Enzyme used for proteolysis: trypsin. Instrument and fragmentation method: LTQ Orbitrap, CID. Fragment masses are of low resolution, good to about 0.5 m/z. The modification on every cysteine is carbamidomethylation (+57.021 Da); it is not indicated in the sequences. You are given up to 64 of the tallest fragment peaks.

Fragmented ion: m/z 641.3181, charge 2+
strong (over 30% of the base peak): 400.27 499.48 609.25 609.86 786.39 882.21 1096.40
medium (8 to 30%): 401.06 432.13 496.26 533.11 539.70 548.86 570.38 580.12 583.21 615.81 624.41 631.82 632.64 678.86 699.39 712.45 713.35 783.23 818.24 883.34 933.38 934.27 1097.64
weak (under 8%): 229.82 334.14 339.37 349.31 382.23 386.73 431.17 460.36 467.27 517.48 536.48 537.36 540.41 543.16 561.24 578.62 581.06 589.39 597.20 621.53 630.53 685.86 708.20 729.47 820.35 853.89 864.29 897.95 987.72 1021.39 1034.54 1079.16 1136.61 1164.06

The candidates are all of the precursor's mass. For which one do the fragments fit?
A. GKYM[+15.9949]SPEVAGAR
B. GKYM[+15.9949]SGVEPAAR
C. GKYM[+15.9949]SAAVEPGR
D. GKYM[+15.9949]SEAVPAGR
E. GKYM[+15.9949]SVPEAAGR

Answer D: GKYM[+15.9949]SEAVPAGR. Compare the matched b and y ions: 9 for A, 10 for B, 9 for C, 15 for D and 9 for E.

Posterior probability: 99%
What each peak is: 400.27 (y4), 499.48 (y5), 570.38 (y6), 699.39 (y7), 786.39 (y8), 933.38 (y9), 467.27 (y9++), 1096.40 (y10), 548.86 (y10++), 349.31 (b3), 496.26 (b4), 583.21 (b5), 712.45 (b6), 783.23 (b7), 882.21 (b8), 382.23 (y4-H2O), 539.70 (y10-H2O++), 864.29 (b8-H2O), 632.64 (prec-H2O++), 713.35 (b6 iso1), 883.34 (b8 iso1), 934.27 (y9 iso1)